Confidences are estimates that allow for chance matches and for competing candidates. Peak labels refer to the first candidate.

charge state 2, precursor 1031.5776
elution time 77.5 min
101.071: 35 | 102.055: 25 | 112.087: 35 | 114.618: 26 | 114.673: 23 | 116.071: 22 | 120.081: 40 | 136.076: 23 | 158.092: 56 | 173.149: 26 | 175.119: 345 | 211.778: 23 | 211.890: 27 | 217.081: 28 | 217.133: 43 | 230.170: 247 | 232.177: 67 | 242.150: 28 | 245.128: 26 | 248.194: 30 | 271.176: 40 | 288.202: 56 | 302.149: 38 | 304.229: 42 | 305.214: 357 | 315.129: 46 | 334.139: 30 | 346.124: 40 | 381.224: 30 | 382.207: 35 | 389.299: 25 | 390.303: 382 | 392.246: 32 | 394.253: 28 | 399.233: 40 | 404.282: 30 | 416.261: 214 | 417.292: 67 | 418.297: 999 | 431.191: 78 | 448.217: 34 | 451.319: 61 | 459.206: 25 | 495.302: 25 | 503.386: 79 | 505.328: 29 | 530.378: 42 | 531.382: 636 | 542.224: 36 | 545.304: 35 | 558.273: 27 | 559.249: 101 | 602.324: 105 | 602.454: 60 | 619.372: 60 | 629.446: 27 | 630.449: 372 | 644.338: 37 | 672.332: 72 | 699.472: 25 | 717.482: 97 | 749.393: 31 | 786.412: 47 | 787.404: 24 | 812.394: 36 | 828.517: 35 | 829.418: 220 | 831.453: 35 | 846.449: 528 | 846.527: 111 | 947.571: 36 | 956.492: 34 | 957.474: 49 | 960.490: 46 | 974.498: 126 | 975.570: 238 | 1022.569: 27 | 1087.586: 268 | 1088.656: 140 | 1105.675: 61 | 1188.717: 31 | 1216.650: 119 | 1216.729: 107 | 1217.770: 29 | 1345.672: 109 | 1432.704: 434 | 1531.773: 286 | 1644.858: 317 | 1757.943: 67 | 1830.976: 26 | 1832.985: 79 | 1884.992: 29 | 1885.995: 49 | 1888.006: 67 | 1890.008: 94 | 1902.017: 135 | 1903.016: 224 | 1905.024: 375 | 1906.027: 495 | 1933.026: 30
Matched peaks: y1 at 175.119; y2 at 288.202; y3 at 416.261; y4 at 545.304; y5 at 602.324; y6 at 749.393; y7 at 846.449; y8 at 974.498; y9 at 1087.586; y11 at 1345.672; y12 at 1432.704; y13 at 1531.773; y14 at 1644.858; b1 at 418.297; b2 at 531.382; b3 at 630.449; b4 at 717.482; b5 at 846.527; b6 at 975.570; b7 at 1088.656; y1-NH3 at 158.092; y2-NH3 at 271.176; y3-NH3 at 399.233; y7-NH3 at 829.418; y8-H2O at 956.492; y8-NH3 at 957.474; b4-H2O at 699.472; b5-H2O at 828.517; a1 at 390.303; a2 at 503.386; a3 at 602.454; a6 at 947.571; precursor-H2O++ at 1022.569; internal-SE at 217.081; internal-PF-CO at 217.133; internal-LQ at 242.150; internal-PF at 245.128; internal-PFG at 302.149; internal-GEQ at 315.129; internal-FGE at 334.139; internal-SEE at 346.124; internal-PFGE at 431.191; internal-SEEL at 459.206; internal-PFGEQ at 559.249; internal-PFGEQL at 672.332; imm. Q at 101.071; imm. E at 102.055; imm. R-NH3 at 112.087; imm. F at 120.081; intact tag at 305.214
Peptide call: (+304.21)-LLVSEELQPFGEQLR
Confidence in the match: 0.99
Close rivals: -
Molecular formula: C87[13C]7H153N21[15N]2O28
Theoretical neutral mass: 2061.1431 Da
Precursor mass error: -1.2 ppm
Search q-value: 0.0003
Residues the ladder does not order: none

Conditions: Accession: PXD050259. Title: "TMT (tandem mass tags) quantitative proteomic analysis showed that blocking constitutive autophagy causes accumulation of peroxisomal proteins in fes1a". The sample was taken from Arabidopsis thaliana. The study asks how autophagy contributes to acquired thermotolerance in Arabidopsis lacking the HSP70 co-chaperone FES1a. atg7 and atg7 fes1a seedlings were heat-acclimated, exposed to lethal heat stress and allowed to recover for 24 h, with unstressed seedlings as controls, in three biological replicates. Proteomes were compared by TMT quantitative proteomics. Sample conditions: material: seedlings; medium: MS solid medium. Peptides were generated by digestion with trypsin. Fragmentation was carried out by HCD, with Q Exactive HF as the instrument.